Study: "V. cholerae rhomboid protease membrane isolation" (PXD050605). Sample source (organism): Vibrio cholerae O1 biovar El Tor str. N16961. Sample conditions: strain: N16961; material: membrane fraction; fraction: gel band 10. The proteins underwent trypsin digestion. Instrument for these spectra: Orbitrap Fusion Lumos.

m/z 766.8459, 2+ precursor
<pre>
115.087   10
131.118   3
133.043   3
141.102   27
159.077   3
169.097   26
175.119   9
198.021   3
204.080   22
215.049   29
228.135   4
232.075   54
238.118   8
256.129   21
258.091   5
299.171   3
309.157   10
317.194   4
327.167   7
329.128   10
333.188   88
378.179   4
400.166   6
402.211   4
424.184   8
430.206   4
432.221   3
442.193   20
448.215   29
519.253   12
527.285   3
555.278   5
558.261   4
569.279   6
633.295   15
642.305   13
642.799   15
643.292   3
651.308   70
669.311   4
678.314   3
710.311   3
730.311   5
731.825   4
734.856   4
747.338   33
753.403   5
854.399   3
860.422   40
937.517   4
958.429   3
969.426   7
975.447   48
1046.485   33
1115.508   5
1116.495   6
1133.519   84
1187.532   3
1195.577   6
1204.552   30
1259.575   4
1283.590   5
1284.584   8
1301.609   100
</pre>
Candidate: LC(cam)GSSM(ox)QALHDAAR (confidence 90%)
Monoisotopic mass: 1531.6871 Da | Organism: Vibrio cholerae
Identified fragments: y1 175.119 | b4-H2O 400.166 | y5 569.279 | y12-CH4SO 1195.577 | y10 1115.508 | y7 753.403 | prec-CH4SO 2+ 734.856 | y12 1259.575 | y3 317.194 | y10 2+ 558.261 | y4 432.221 | imm. C(cam) 133.043 | y13-CH4SO 2+ 678.314 | y13 2+ 710.311